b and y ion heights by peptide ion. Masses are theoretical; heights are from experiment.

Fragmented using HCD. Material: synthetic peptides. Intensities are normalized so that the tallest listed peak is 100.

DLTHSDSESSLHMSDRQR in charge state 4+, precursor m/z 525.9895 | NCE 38
mz 175.119 abund 25 y1
mz 229.118 abund 16 b2
mz 230.143 abund 20 y3++
mz 303.178 abund 13 y2
mz 310.484 abund 34 y7+++
mz 330.166 abund 2 b3
mz 331.172 abund 7 y5++
mz 348.179 abund 2 y8+++
mz 377.189 abund 7 y9+++
mz 396.693 abund 38 y6++
mz 406.200 abund 8 y10+++
mz 449.214 abund 7 y11+++
mz 459.279 abund 29 y3
mz 465.222 abund 100 y7++
mz 467.225 abund 11 b4
mz 521.764 abund 31 y8++
mz 554.257 abund 9 b5
mz 565.280 abund 47 y9++
mz 591.264 abund 13 y15+++
mz 608.796 abund 84 y10++
mz 661.338 abund 6 y5
mz 669.284 abund 19 b6
mz 673.318 abund 15 y11++
mz 716.833 abund 35 y12++
mz 756.316 abund 18 b7
mz 774.347 abund 18 y13++
mz 792.378 abund 5 y6
mz 817.863 abund 32 y14++
mz 885.358 abund 8 b8
mz 886.392 abund 2 y15++
mz 929.437 abund 2 y7

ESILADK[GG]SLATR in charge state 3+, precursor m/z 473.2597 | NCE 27
mz 175.119 abund 10 y1
mz 217.082 abund 9 b2
mz 230.648 abund 5 y4++
mz 274.164 abund 2 y5++
mz 276.167 abund 23 y2
mz 330.166 abund 12 b3
mz 347.204 abund 100 y3
mz 395.233 abund 32 y6++
mz 436.230 abund 1 b7++
mz 443.250 abund 4 b4
mz 452.746 abund 36 y7++
mz 460.288 abund 48 y4
mz 488.265 abund 80 y8++
mz 514.287 abund 3 b5
mz 544.807 abund 61 y9++
mz 547.320 abund 91 y5
mz 601.349 abund 12 y10++
mz 629.314 abund 13 b6
mz 644.865 abund 4 y11++
mz 789.458 abund 7 y6
mz 904.485 abund 15 y7
mz 975.522 abund 15 y8
mz 1088.606 abund 2 y9

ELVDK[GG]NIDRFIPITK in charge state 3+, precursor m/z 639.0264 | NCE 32
mz 147.113 abund 33 y1
mz 243.134 abund 40 b2
mz 248.160 abund 75 y2
mz 437.779 abund 7 y7++
mz 457.229 abund 4 b4
mz 458.297 abund 100 y4
mz 495.293 abund 8 y8++
mz 551.835 abund 3 y9++
mz 608.856 abund 22 y10++
mz 729.925 abund 24 y11++
mz 787.438 abund 56 y12++
mz 834.459 abund 3 b13++
mz 836.973 abund 34 y13++
mz 874.551 abund 4 y7
mz 893.515 abund 4 y14++

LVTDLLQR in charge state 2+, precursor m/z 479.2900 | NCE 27
mz 175.119 abund 4 y1
mz 213.160 abund 34 b2
mz 303.178 abund 5 y2
mz 314.207 abund 3 b3
mz 373.214 abund 3 y6++
mz 416.262 abund 9 y3
mz 429.234 abund 2 b4
mz 529.346 abund 16 y4
mz 644.373 abund 12 y5
mz 745.420 abund 100 y6
mz 844.489 abund 7 y7

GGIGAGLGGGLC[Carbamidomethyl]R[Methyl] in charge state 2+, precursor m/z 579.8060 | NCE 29
mz 189.135 abund 7 y1
mz 228.134 abund 9 b3
mz 285.156 abund 9 b4
mz 349.165 abund 5 y2
mz 356.193 abund 11 b5
mz 373.703 abund 4 y7++
mz 402.213 abund 2 y8++
mz 413.214 abund 7 b6
mz 437.732 abund 2 y9++
mz 466.243 abund 6 y10++
mz 519.271 abund 4 y4
mz 522.785 abund 2 y11++
mz 526.298 abund 4 b7
mz 576.292 abund 24 y5
mz 633.314 abund 100 y6
mz 746.398 abund 21 y7
mz 803.419 abund 70 y8
mz 874.456 abund 18 y9
mz 931.478 abund 38 y10

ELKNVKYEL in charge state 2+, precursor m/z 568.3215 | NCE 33
mz 132.102 abund 37 y1
mz 243.134 abund 100 b2
mz 261.145 abund 13 y2
mz 371.229 abund 6 b3
mz 424.208 abund 10 y3
mz 438.253 abund 11 b7++
mz 447.258 abund 62 y7++
mz 485.272 abund 23 b4
mz 502.774 abund 27 b8++
mz 503.800 abund 18 y8++
mz 552.303 abund 47 y4
mz 584.340 abund 24 b5
mz 651.371 abund 23 y5
mz 712.435 abund 9 b6
mz 765.414 abund 49 y6
mz 875.499 abund 16 b7
mz 893.509 abund 41 y7
mz 1004.541 abund 9 b8

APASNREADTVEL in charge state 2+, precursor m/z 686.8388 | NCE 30
mz 132.102 abund 10 y1
mz 169.097 abund 26 b2
mz 240.134 abund 12 b3
mz 261.145 abund 28 y2
mz 327.166 abund 6 b4
mz 456.712 abund 19 b9++
mz 507.236 abund 88 b10++
mz 556.770 abund 32 b11++
mz 621.291 abund 49 b12++
mz 651.320 abund 17 y12++
mz 726.353 abund 14 b7
mz 797.390 abund 13 b8
mz 912.417 abund 39 b9
mz 1013.465 abund 87 b10
mz 1112.533 abund 100 b11
mz 1133.543 abund 19 y10
mz 1204.580 abund 16 y11
mz 1241.576 abund 26 b12

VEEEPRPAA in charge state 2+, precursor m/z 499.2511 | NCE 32
mz 229.118 abund 43 b2
mz 256.153 abund 4 y5++
mz 258.145 abund 7 y3
mz 358.161 abund 8 b3
mz 414.246 abund 3 y4
mz 487.203 abund 1 b4
mz 511.299 abund 86 y5
mz 640.341 abund 20 y6
mz 740.357 abund 1 b6
mz 769.384 abund 100 y7
mz 898.427 abund 37 y8

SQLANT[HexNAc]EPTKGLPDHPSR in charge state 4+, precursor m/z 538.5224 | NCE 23
mz 216.098 abund 100 b2
mz 248.635 abund 1 y4++
mz 329.182 abund 25 b3
mz 354.675 abund 7 y6++
mz 359.204 abund 5 y3
mz 400.219 abund 6 b4
mz 402.219 abund 1 y11+++
mz 496.263 abund 8 y4
mz 584.623 abund 7 y14+++
mz 602.825 abund 20 y11++
mz 608.302 abund 28 y15+++
mz 645.997 abund 49 y16+++
mz 667.347 abund 4 y12++
mz 708.342 abund 15 y6
mz 819.410 abund 1 y13++
mz 876.432 abund 4 y14++
mz 911.950 abund 1 y15++

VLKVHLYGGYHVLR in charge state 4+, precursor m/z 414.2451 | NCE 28
mz 175.119 abund 9 y1
mz 213.160 abund 8 b2
mz 262.669 abund 23 y4++
mz 288.203 abund 17 y2
mz 289.195 abund 2 b5++
mz 341.255 abund 7 b3
mz 344.200 abund 3 y5++
mz 359.866 abund 1 y9+++
mz 372.711 abund 6 y6++
mz 387.271 abund 32 y3
mz 401.222 abund 24 y7++
mz 405.552 abund 36 y10+++
mz 438.575 abund 20 y11+++
mz 440.323 abund 1 b4
mz 481.274 abund 87 y12+++
mz 482.754 abund 38 y8++
mz 484.290 abund 2 b9++
mz 518.968 abund 100 y13+++
mz 524.330 abund 16 y4
mz 539.296 abund 20 y9++
mz 565.821 abund 2 b10++
mz 577.382 abund 7 b5
mz 607.825 abund 45 y10++
mz 634.351 abund 2 b11++
mz 657.359 abund 23 y11++
mz 687.394 abund 2 y5
mz 721.407 abund 4 y12++
mz 744.415 abund 4 y6
mz 801.437 abund 19 y7
mz 964.500 abund 19 y8
mz 967.572 abund 2 b9
mz 1077.584 abund 10 y9

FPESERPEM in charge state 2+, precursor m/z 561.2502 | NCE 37
mz 150.058 abund 6 y1
mz 245.128 abund 8 b2
mz 374.171 abund 2 b3
mz 376.154 abund 11 y3
mz 422.203 abund 6 b7++
mz 487.716 abund 32 y8++
mz 532.255 abund 9 y4
mz 661.297 abund 8 y5
mz 746.347 abund 7 b6
mz 748.329 abund 90 y6
mz 843.400 abund 4 b7
mz 877.372 abund 100 y7
mz 974.425 abund 34 y8

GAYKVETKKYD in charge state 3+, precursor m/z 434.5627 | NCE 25
mz 129.066 abund 14 b2
mz 134.045 abund 4 y1
mz 297.108 abund 3 y2
mz 327.676 abund 40 y5++
mz 420.224 abund 2 b4
mz 425.203 abund 5 y3
mz 441.732 abund 6 y7++
mz 503.290 abund 2 b9++
mz 505.779 abund 23 y8++
mz 519.293 abund 3 b5
mz 553.298 abund 4 y4
mz 584.822 abund 6 b10++
mz 587.311 abund 100 y9++
mz 622.830 abund 5 y10++
mz 648.335 abund 16 b6
mz 654.346 abund 5 y5
mz 783.388 abund 5 y6
mz 882.457 abund 10 y7

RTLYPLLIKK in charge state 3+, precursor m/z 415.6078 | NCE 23
mz 147.113 abund 9 y1
mz 251.192 abund 4 y4++
mz 267.655 abund 4 b4++
mz 275.208 abund 9 y2
mz 316.182 abund 23 b5++
mz 356.260 abund 46 y6++
mz 371.240 abund 51 b3
mz 372.724 abund 3 b6++
mz 388.292 abund 18 y3
mz 437.792 abund 3 y7++
mz 501.376 abund 48 y4
mz 534.303 abund 100 b4
mz 614.460 abund 22 y5
mz 711.513 abund 35 y6
mz 744.440 abund 18 b6
mz 857.524 abund 3 b7
mz 970.608 abund 2 b8